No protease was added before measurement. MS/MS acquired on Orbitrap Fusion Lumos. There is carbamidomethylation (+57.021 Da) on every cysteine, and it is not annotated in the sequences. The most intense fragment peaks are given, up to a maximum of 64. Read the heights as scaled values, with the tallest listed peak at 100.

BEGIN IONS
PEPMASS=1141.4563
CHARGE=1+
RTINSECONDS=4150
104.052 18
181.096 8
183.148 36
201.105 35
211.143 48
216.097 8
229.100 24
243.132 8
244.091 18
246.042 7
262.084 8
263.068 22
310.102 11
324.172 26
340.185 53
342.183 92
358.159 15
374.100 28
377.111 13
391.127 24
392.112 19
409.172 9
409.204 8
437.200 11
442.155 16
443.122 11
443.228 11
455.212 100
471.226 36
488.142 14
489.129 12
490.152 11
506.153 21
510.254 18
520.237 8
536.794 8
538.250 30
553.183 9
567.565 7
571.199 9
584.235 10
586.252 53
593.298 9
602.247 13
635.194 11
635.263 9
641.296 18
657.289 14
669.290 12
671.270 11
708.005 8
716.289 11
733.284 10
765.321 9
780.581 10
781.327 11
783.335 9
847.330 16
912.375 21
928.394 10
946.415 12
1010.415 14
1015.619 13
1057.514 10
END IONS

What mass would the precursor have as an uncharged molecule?
1140.449 Da, calculated as (m/z − 1.00728) × 1.

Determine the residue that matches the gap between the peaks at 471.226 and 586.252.
The residue mass of aspartate (D) is 115.027, which matches the gap of 115.026.

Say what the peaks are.
409.172  y3 +NEF
1010.415  y8
229.100  b2 +MP
342.183  b3 +L
471.226  b4 +E
586.252  b5 +D
733.284  b6 +M[Oxidation]
847.330  b7 +N
946.415  y8-CH4SO
669.290  b6-CH4SO
783.335  b7-CH4SO
912.375  b8-CH4SO
201.105  a2
443.228  a4
340.185  int. PLE
358.159  int. LED
374.100  int. EDM[Oxidation]-H2O
377.111  int. DM[Oxidation]N
391.127  int. M[Oxidation]NE
392.112  int. EDM[Oxidation]
455.212  int. PLED
506.153  int. EDM[Oxidation]N
602.247  int. PLEDM[Oxidation]
716.289  int. PLEDM[Oxidation]N
104.052  Imm-M

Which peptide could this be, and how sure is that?
MPLEDM[Oxidation]NEF
Assignment confidence: near certain, 99%

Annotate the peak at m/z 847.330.
m/z 847.330 is identified as b7, representing the first 7 residues (MPLEDMN), charge 1+.

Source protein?
Replication protein A 32 kDa subunit (RPA2, P15927, Homo sapiens), residues 147 to 155.